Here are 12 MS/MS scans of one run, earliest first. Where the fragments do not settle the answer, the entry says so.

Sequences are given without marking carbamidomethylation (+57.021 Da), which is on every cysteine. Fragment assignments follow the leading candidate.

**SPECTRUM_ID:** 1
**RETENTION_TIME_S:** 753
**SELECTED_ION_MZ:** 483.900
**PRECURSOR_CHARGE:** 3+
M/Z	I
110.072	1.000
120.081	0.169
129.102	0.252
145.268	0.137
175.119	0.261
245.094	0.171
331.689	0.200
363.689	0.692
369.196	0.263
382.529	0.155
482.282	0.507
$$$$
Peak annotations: 110.072 is imm H, 175.119 is y1, 245.094 is internal-PM[Oxidation], 331.689 is y6-CH4SO++, 363.689 is y6++, 369.196 is y3, 482.282 is y4
Leading candidate: ELHETNPM[Oxidation]LGHR
Assignment confidence: good, 90%
Formula: C60H96N20O20S
Explained intensity: 81%
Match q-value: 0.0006

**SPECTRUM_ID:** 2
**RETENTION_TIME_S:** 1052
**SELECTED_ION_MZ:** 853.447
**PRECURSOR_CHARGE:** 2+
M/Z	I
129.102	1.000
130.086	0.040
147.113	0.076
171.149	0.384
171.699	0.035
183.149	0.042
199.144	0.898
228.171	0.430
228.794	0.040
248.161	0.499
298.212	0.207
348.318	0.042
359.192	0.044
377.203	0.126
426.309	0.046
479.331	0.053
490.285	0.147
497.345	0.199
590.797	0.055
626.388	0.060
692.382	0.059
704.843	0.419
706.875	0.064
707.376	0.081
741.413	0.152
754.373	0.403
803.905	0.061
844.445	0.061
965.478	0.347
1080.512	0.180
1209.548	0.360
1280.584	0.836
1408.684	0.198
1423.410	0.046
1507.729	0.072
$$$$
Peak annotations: 129.102 is y1-H2O, 130.086 is y1-NH3, 147.113 is y1, 171.149 is a2, 199.144 is b2, 228.171 is internal-VK, 248.161 is y2, 298.212 is b3, 359.192 is y3-H2O, 377.203 is y3, 426.309 is b4, 479.331 is b5-H2O, 490.285 is y4, 497.345 is b5, 626.388 is b6, 692.382 is y6, 704.843 is y13++, 741.413 is b7, 754.373 is y14++, 803.905 is y15++, 844.445 is p-H2O++, 965.478 is y9, 1080.512 is y10, 1209.548 is y11, 1280.584 is y12, 1408.684 is y13
Leading candidate: VVVKAEDGSETTLETK
Assignment confidence: firm, 99%
Formula: C72H124N18O29
Explained intensity: 94%
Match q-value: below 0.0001

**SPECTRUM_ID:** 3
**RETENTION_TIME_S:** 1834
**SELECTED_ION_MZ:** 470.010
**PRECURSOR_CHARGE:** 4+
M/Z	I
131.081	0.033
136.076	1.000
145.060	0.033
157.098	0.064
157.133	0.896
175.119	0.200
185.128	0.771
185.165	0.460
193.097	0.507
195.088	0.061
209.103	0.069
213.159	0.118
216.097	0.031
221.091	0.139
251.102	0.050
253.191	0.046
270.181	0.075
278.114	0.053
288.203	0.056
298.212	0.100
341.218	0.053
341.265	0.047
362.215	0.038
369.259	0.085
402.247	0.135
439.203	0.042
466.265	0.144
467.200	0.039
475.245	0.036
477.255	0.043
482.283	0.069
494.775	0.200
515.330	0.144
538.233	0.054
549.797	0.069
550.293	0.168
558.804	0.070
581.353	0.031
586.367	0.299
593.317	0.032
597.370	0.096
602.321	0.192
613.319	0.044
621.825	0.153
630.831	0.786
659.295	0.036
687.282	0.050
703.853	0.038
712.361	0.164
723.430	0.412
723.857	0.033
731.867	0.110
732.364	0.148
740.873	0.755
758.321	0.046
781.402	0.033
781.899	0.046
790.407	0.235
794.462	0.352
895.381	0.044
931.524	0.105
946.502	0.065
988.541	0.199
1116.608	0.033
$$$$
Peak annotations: 136.076 is imm Y, 145.060 is internal-GS, 157.098 is internal-VG, 157.133 is a2, 175.119 is y1, 185.128 is b2, 185.165 is internal-IV-CO, 193.097 is internal-GY-CO, 195.088 is internal-GH, 209.103 is internal-HA, 213.159 is internal-IV, 216.097 is internal-SQ, 221.091 is internal-GY, 270.181 is internal-IVG, 278.114 is internal-GYG, 288.203 is y2, 298.212 is b3, 341.218 is internal-LNL, 362.215 is y6++, 402.247 is y3, 466.265 is y8++, 475.245 is y13+++, 494.775 is y9++, 515.330 is y4, 550.293 is y10-NH3++, 558.804 is y10++, 586.367 is y5, 593.317 is y11-H2O++, 602.321 is y11++, 621.825 is y12-H2O++, 630.831 is y12++, 703.853 is y13-NH3++, 712.361 is y13++, 723.430 is y6, 731.867 is y14-H2O++, 732.364 is y14-NH3++, 740.873 is y14++, 781.402 is y15-H2O++, 781.899 is y15-NH3++, 790.407 is y15++, 794.462 is y7, 931.524 is y8, 946.502 is b10, 988.541 is y9, 1116.608 is y10
Leading candidate: IAIVGYGSQGHAHALNLR
Assignment confidence: firm, 99%
Formula: C83H133N27O23
Explained intensity: 91%
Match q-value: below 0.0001

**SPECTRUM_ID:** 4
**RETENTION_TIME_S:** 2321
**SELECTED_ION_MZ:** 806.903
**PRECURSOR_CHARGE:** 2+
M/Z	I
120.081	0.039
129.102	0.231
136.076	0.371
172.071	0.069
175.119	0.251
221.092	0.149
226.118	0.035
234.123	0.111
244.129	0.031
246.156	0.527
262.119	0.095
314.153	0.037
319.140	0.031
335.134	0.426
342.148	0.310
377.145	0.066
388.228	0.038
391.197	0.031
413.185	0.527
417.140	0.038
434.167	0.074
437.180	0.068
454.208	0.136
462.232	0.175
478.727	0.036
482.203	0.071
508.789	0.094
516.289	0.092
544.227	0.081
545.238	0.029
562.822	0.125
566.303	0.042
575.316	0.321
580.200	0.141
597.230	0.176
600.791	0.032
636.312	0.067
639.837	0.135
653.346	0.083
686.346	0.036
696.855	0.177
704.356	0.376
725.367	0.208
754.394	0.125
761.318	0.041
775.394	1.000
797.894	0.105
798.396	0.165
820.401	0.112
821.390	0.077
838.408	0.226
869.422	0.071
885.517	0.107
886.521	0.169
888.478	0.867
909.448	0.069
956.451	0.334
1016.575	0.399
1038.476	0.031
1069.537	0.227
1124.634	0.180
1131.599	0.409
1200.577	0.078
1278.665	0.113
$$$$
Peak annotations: 120.081 is imm F, 136.076 is imm Y, 172.071 is internal-GN, 175.119 is y1, 221.092 is b2, 234.123 is internal-NF-CO, 244.129 is internal-DK, 246.156 is y2, 262.119 is internal-NF, 319.140 is internal-GNF, 335.134 is b3, 377.145 is internal-NFD, 391.197 is internal-FDK, 434.167 is internal-GNFD, 454.208 is a4, 462.232 is y4, 482.203 is b4, 508.789 is y9++, 566.303 is y10++, 575.316 is y5, 580.200 is b5-NH3, 597.230 is b5, 639.837 is y11++, 686.346 is y6-H2O, 696.855 is y12++, 704.356 is y6, 725.367 is y13++, 775.394 is y7, 797.894 is p-H2O++, 798.396 is p-H2O++ isotope, 820.401 is b7-H2O, 821.390 is b7-NH3, 838.408 is b7, 888.478 is y8, 909.448 is b8, 1016.575 is y9, 1131.599 is y10, 1278.665 is y11
Leading candidate: YGNFDKLAELSEAR
Assignment confidence: firm, 99%
Formula: C71H109N19O24
Explained intensity: 71%
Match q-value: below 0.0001

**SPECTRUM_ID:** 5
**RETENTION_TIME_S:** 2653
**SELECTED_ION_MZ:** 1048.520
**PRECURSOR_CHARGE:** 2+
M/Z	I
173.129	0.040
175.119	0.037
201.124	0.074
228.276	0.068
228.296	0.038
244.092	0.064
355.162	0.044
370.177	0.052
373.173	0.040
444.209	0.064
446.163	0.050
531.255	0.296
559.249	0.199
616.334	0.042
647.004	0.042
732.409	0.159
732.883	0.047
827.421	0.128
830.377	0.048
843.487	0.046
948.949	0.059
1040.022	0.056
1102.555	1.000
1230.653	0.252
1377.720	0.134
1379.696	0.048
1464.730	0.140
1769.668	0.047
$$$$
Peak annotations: 173.129 is a2, 175.119 is y1, 201.124 is b2, 244.092 is internal-QD, 444.209 is b4, 732.409 is y6, 732.883 is y13++, 1102.555 is y10, 1230.653 is y11, 1377.720 is y12
Leading candidate: SLQDSTSFKPASDIEIAMR
Assignment confidence: good, 90%
Formula: C89H146N24O32S
Explained intensity: 56%
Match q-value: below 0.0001

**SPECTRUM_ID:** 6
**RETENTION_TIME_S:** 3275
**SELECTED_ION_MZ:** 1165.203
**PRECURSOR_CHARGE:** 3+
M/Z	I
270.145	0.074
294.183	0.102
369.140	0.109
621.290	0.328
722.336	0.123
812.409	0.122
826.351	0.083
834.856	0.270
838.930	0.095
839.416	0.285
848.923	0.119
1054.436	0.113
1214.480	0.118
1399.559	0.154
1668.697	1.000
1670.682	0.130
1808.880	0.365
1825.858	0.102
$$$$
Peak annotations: 270.145 is internal-PAT, 294.183 is y2, 369.140 is b4-NH3, 621.290 is y5, 722.336 is y6, 812.409 is b15++, 826.351 is y15-NH3++, 834.856 is y15++, 838.930 is b16-H2O++, 839.416 is b16-NH3++, 1054.436 is y9, 1214.480 is y10, 1399.559 is y12, 1668.697 is y15, 1808.880 is b17-NH3, 1825.858 is b17
Leading candidate: QGEAVLLDHTIQGFNAMPATGQCATCTPDDFK
Assignment confidence: good, 90%
Formula: C148H229N41O51S3
Explained intensity: 93%
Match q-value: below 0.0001

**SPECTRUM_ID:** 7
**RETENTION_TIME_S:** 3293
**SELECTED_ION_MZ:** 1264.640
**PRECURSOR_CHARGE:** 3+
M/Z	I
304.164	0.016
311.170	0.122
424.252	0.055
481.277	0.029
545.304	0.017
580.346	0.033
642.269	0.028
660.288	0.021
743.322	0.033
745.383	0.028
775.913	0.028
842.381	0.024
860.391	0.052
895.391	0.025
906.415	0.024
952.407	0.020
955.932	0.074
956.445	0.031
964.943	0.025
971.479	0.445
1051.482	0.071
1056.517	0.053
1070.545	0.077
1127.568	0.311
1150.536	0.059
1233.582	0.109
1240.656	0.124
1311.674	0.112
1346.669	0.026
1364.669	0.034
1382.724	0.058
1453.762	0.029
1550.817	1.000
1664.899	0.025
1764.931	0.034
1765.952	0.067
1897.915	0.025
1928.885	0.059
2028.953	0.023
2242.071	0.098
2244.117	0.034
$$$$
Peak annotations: 304.164 is y2, 311.170 is internal-PAAA, 424.252 is internal-PAAAI, 481.277 is internal-PAAAIG, 545.304 is y4, 660.288 is b7-H2O, 745.383 is y6, 775.913 is y15++, 860.391 is b9-H2O, 955.932 is b21-H2O++, 964.943 is b21++, 971.479 is y8, 1070.545 is y9, 1127.568 is y10, 1240.656 is y11, 1382.724 is y13, 1453.762 is y14, 1550.817 is y15, 1928.885 is b21, 2242.071 is b24
Leading candidate: SISTSDSTVPHTGGTASGEGVVTIPAAAIGVPEAEQLER
Assignment confidence: good, 90%
Formula: C160H263N45O61
Explained intensity: 75%
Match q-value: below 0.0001

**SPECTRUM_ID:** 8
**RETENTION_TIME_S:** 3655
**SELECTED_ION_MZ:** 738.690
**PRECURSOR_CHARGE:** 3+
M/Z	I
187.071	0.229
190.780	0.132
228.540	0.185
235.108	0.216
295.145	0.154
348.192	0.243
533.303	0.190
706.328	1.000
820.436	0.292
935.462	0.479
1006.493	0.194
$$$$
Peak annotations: 533.303 is y5, 820.436 is y8, 935.462 is y9, 1006.493 is y10
Leading candidate: NSFAASMVTLGEADGMVTGVTR
Assignment confidence: tentative, 60%
Next best: other (tentative, 40%)

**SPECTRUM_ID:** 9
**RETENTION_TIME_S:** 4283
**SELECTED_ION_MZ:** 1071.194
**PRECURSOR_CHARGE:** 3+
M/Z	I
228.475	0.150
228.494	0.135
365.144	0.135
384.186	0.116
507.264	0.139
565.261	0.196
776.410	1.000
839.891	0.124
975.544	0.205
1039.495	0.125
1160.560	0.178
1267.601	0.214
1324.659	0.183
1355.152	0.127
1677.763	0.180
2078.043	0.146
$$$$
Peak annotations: 365.144 is internal-SNY, 384.186 is b4-H2O, 507.264 is y4, 565.261 is b5, 776.410 is y7, 975.544 is y9, 1039.495 is y19++, 1160.560 is y21++, 1267.601 is y23++, 1677.763 is y15, 2078.043 is y19
Leading candidate: SLSNYLDVELTSLVVDDEEDAKPTAGFQR
Assignment confidence: good, 90%
Formula: C139H219N35O52
Explained intensity: 79%
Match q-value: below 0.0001

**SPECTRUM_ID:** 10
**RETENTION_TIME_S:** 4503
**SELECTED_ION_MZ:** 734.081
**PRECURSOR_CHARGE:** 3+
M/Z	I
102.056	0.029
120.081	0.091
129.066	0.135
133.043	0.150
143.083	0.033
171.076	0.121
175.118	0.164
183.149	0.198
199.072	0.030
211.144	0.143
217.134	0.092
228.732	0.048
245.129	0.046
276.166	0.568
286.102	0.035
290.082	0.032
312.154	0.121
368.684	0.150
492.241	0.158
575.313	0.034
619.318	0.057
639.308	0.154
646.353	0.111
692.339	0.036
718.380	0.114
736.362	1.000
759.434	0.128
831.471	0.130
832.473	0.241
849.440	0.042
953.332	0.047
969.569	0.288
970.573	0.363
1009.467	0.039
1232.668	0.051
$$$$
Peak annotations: 102.056 is imm E, 175.118 is y1, 276.166 is y2, 575.313 is y5, 619.318 is b5, 646.353 is y6, 718.380 is b6, 759.434 is y7, 831.471 is b7, 969.569 is y9
Leading candidate: GRYEIVLLDTAPLLAIADTR
Assignment confidence: good, 90%
Formula: C99H166N26O30
Explained intensity: 31%
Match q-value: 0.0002

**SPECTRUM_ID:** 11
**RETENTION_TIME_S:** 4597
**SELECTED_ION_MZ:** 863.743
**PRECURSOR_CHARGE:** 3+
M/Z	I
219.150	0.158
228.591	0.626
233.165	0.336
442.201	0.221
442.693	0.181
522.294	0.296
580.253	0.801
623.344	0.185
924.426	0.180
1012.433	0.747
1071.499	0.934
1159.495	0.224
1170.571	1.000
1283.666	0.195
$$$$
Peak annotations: 522.294 is y4, 623.344 is y5, 924.426 is y8, 1012.433 is b10, 1071.499 is y9, 1159.495 is b11, 1170.571 is y10, 1283.666 is y11
Leading candidate: TPNPDSANSQFFIVFDDATFLDK
Assignment confidence: good, 90%
Formula: C118H169N27O39
Explained intensity: 62%
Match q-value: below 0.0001

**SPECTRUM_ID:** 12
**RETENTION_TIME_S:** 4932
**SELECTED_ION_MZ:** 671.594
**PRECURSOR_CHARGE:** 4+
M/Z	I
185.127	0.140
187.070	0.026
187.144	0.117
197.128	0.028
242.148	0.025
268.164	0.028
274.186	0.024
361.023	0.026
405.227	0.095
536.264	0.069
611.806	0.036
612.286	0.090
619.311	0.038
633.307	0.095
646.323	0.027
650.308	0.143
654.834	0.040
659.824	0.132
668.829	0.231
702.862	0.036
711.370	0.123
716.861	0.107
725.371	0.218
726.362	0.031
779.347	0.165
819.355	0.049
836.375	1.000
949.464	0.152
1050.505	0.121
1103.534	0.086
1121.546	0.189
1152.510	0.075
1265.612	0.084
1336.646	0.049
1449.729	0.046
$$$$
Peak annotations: 185.127 is b2, 187.070 is internal-GE, 242.148 is b3, 274.186 is y2, 405.227 is y3, 536.264 is y4, 611.806 is b12++, 650.308 is y5, 659.824 is b13-H2O++, 668.829 is b13++, 716.861 is b14-NH3++, 725.371 is b14++, 779.347 is y6, 819.355 is y7-NH3, 836.375 is y7, 949.464 is y8, 1050.505 is y9, 1103.534 is b11-H2O, 1121.546 is b11, 1336.646 is b13, 1449.729 is b14
Leading candidate: LAGGETVQDHLTNLIATIGENMMVR
Assignment confidence: firm, 99%
Formula: C113H191N33O38S2
Explained intensity: 79%
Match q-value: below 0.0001

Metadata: Sampled organism(s): Caulobacter vibrioides. The study maps protein interaction partners of the cell-division regulator DipM and its autolysin targets in Caulobacter crescentus by crosslinking co-immunoprecipitation and mass spectrometry. These runs belong to the SdpA-FLAG bait experiment, in which the FLAG-tagged lytic transglycosylase SdpA is compared with an untagged SdpA control strain. Sample conditions: strain: NA1000 derivative; material: cells; extract: anti-FLAG co-immunoprecipitation after formaldehyde crosslinking. Peptides were generated by digestion with trypsin. Precursors were fragmented using HCD; instrument: Q Exactive Plus.